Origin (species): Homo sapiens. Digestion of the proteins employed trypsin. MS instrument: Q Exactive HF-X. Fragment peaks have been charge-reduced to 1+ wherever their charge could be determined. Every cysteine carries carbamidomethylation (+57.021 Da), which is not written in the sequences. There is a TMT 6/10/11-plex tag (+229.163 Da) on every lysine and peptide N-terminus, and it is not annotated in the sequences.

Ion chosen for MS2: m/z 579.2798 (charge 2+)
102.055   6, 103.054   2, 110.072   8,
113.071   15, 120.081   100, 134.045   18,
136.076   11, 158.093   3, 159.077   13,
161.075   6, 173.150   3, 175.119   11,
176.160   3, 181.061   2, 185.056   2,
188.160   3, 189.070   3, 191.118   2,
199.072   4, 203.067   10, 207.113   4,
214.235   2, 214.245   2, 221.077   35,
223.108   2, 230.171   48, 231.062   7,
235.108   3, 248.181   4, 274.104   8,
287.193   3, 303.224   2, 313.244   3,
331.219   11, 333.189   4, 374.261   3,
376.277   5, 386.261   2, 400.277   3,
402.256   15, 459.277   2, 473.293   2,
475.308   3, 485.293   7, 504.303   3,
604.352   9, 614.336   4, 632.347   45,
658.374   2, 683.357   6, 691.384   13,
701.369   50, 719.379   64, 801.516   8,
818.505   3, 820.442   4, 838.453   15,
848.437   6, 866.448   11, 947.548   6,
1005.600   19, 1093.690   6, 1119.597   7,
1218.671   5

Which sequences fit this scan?
1. TATESFASD (99%)

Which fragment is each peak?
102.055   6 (Imm-E), 103.054   2 (n/a), 110.072   8 (n/a),
113.071   15 (n/a), 120.081   100 (Imm-F), 134.045   18 (y1),
136.076   11 (n/a), 158.093   3 (n/a), 159.077   13 (internal AS),
161.075   6 (n/a), 173.150   3 (n/a), 175.119   11 (n/a),
176.160   3 (n/a), 181.061   2 (n/a), 185.056   2 (n/a),
188.160   3 (n/a), 189.070   3 (n/a), 191.118   2 (n/a),
199.072   4 (n/a), 203.067   10 (y2-H2O), 207.113   4 (internal SF-CO),
214.235   2 (n/a), 214.245   2 (n/a), 221.077   35 (y2),
223.108   2 (n/a), 230.171   48 (tag ion), 231.062   7 (n/a),
235.108   3 (internal SF), 248.181   4 (n/a), 274.104   8 (y3-H2O),
287.193   3 (n/a), 303.224   2 (a1), 313.244   3 (n/a),
331.219   11 (b1), 333.189   4 (n/a), 374.261   3 (a2),
376.277   5 (n/a), 386.261   2 (n/a), 400.277   3 (n/a),
402.256   15 (b2), 459.277   2 (n/a), 473.293   2 (n/a),
475.308   3 (a3), 485.293   7 (b3-H2O), 504.303   3 (n/a),
604.352   9 (a4), 614.336   4 (b4-H2O), 632.347   45 (b4),
658.374   2 (n/a), 683.357   6 (n/a), 691.384   13 (a5),
701.369   50 (b5-H2O), 719.379   64 (b5), 801.516   8 (n/a),
818.505   3 (n/a), 820.442   4 (n/a), 838.453   15 (a6),
848.437   6 (b6-H2O), 866.448   11 (b6), 947.548   6 (n/a),
1005.600   19 (n/a), 1093.690   6 (n/a), 1119.597   7 (n/a),
1218.671   5 (n/a)

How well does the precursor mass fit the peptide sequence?
Since the calculated m/z is 579.2798, the error works out to 0.0 ppm.

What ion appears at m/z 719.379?
That's b5 at m/z 719.379, in other words the first 5 residues (TATES), charge 1+.